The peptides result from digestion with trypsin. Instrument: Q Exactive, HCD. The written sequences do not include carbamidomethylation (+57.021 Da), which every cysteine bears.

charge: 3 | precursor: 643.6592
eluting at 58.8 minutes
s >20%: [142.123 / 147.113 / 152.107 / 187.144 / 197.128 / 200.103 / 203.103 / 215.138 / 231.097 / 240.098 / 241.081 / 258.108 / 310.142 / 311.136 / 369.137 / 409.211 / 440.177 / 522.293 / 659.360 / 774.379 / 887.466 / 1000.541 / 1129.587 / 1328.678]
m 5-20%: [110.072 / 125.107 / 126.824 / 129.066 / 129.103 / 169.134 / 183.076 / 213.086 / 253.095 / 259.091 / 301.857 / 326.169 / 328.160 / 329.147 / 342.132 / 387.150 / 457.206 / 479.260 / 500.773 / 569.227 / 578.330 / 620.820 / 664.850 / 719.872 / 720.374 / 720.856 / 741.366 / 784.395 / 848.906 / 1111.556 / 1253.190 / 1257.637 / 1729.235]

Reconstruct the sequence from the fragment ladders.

Given a precursor m/z of 643.6592 and a charge of 3+, the neutral mass equals 1927.956 Da.

y ions, from the C-terminus, starting at water plus a proton (19.018):
y1 147.113: +128.095 = K
y2 310.142: +163.029 = M(+31.99)
y3 409.211: +99.069 = V
y4 522.293: +113.082 = L/I
y5 659.360: +137.067 = H
y6 774.379: +115.019 = D
y7 887.466: +113.087 = L/I
y8 1000.541: +113.075 = L/I
y9 1129.587: +129.046 = E
y10 1257.637: +128.050 = Q
y11 1328.678: +71.041 = A
What remains between the final y ion and the whole peptide (MH+)? 600.29 = a gap that this step does not resolve

From these steps alone: {600.29}AQELLDHLVM(diox)K. I and L are not distinguished.

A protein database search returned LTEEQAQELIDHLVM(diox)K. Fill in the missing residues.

Gap 600.29 -> LTEEQ (600.276)
Its calculated mass is 1927.956 Da, and the precursor gives 1927.956.

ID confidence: 90%
Peak labels: 147.113 (y1) | 310.142 (y2) | 409.211 (y3) | 522.293 (y4) | 659.360 (y5) | 774.379 (y6) | 887.466 (y7) | 1000.541 (y8) | 500.773 (y8^2) | 1129.587 (y9) | 1257.637 (y10) | 1328.678 (y11) | 664.850 (y11^2) | 215.138 (b2) | 129.103 (y1-H2O) | 620.820 (y10-NH3^2) | 719.872 (y12-H2O^2) | 720.374 (y12-NH3^2) | 784.395 (y13-H2O^2) | 848.906 (y14-H2O^2) | 197.128 (b2-H2O) | 326.169 (b3-H2O) | 187.144 (a2) | 200.103 (internal QA) | 203.103 (internal TE-CO) | 213.086 (internal TE-H2O) | 231.097 (internal TE) | 240.098 (internal EQ-H2O) | 241.081 (internal EE-H2O) | 258.108 (internal EQ) | 259.091 (internal EE) | 311.136 (internal EQA-H2O) | 328.160 (internal QAQ) | 329.147 (internal EQA) | 369.137 (internal EEQ-H2O) | 387.150 (internal EEQ) | 457.206 (internal EQAQ) | 479.260 (internal LIDH) | 110.072 (Imm-H)